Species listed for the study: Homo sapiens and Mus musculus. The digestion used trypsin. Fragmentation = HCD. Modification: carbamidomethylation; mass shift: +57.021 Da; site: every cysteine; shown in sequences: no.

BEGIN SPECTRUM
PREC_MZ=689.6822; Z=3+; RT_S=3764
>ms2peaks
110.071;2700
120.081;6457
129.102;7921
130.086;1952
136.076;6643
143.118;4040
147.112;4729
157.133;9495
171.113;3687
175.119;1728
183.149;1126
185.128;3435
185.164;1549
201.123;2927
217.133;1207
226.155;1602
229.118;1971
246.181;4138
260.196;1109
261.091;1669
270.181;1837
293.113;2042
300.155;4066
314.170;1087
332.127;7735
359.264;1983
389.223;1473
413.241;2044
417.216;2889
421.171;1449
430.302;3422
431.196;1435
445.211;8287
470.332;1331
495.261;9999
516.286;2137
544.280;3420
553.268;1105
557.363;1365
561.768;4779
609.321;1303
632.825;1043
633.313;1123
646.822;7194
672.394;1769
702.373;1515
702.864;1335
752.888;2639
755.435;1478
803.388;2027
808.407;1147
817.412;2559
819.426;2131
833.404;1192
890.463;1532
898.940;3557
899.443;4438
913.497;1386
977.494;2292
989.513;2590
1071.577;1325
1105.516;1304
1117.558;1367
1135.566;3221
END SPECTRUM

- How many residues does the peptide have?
  Its length is 19 residues.

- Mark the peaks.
  129.102 -> y1-H2O+, 130.086 -> y1-NH3+, 136.076 -> Y immonium, 147.112 -> y1+, 157.133 -> a2+, 185.128 -> b2+, 260.196 -> y2+, 270.181 -> y5-H2O++, 300.155 -> b3+, 413.241 -> b4+, 421.171 -> int. YEQ, 470.332 -> y4+, 557.363 -> y5+, 672.394 -> y6+, 819.426 -> y7+, 833.404 -> b7+, 890.463 -> y8+, 913.497 -> y9-CH4SO+, 977.494 -> y9+, 1117.558 -> y11-H2O+, 1135.566 -> y11+

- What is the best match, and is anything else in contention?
  AIDIYEQVGTSAM[+15.9949]DSPLLK (confidence 99%)

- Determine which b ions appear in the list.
  b2, b3, b4 and b7.

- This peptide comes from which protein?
  Alpha-soluble NSF attachment protein (Napa, Q9DB05, Mus musculus), residues 181 to 199.